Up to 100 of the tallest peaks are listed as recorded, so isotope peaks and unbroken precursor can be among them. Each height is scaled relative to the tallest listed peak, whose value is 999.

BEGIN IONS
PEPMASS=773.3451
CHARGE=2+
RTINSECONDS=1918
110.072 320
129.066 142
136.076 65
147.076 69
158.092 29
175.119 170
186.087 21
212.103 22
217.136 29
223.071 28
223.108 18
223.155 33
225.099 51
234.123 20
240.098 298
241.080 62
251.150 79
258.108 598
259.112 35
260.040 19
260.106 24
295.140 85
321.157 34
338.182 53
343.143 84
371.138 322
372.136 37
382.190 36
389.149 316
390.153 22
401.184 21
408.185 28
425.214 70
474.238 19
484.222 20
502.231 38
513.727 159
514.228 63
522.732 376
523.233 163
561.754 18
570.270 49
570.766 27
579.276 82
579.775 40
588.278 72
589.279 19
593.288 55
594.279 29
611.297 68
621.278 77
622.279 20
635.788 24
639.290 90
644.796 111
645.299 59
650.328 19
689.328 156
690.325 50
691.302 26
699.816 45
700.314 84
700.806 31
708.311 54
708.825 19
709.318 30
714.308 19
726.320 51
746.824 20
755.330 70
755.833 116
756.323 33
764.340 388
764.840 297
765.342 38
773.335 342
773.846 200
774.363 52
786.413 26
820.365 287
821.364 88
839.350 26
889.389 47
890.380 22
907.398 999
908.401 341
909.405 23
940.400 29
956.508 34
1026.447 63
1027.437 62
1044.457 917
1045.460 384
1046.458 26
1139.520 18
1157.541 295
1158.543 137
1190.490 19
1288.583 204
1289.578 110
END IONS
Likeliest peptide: EQMLHSMTYSYR
P(correct): 99%
Molecular formula: C66H100N18O21S2
Share of listed intensity explained: 84%
Backbone bonds with an ion: 11 of 11
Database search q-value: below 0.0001
From protein: Large ribosomal subunit protein bL20 (rplT, Q0RFA0)
Neutral mass: 1544.676 Da
Order taken from the database: none
Assignments:
175.12 → y1
338.18 → y2
425.21 → y3
588.28 → y4
689.33 → y5
820.37 → y6
907.40 → y7
1044.46 → y8
522.73 → y8(2+)
1157.54 → y9
579.28 → y9(2+)
1288.58 → y10
644.80 → y10(2+)
708.83 → y11(2+)
258.11 → b2
389.15 → b3
502.23 → b4
639.29 → b5
726.32 → b6
158.09 → y1-NH3
321.16 → y2-NH3
408.19 → y3-NH3
570.27 → y4-H2O
889.39 → y7-H2O
890.38 → y7-NH3
1026.45 → y8-H2O
1027.44 → y8-NH3
513.73 → y8-H2O(2+)
1139.52 → y9-H2O
635.79 → y10-H2O(2+)
699.82 → y11-H2O(2+)
700.31 → y11-NH3(2+)
240.10 → b2-H2O
241.08 → b2-NH3
371.14 → b3-H2O
484.22 → b4-H2O
621.28 → b5-H2O
708.31 → b6-H2O
839.35 → b7-H2O
940.40 → b8-H2O
1190.49 → b10-H2O
474.24 → a4
611.30 → a5
764.34 → parent-H2O(2+)
223.16 → LH-CO internal
225.10 → HS internal
251.15 → LH internal
260.11 → QM internal
382.19 → MLH internal
110.07 → imm(H)
136.08 → imm(Y)
259.11 → b2 iso1
390.15 → b3 iso1
514.23 → y8-H2O(2+) iso1
523.23 → y8(2+) iso1
579.78 → y9(2+) iso1
589.28 → y4 iso1
622.28 → b5-H2O iso1
645.30 → y10(2+) iso1
709.32 → b6-H2O iso1
764.84 → parent-H2O(2+) iso1
765.34 → parent-H2O(2+) iso2
821.36 → y6 iso1
908.40 → y7 iso1
909.41 → y7 iso2
1045.46 → y8 iso1
1046.46 → y8 iso2
1158.54 → y9 iso1
1289.58 → y10 iso1

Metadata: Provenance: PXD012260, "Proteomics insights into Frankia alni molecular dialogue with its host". Derived from Frankia alni ACN14a. The sample: strain: ACN14a. enzyme=trypsin. These spectra were measured on Q Exactive.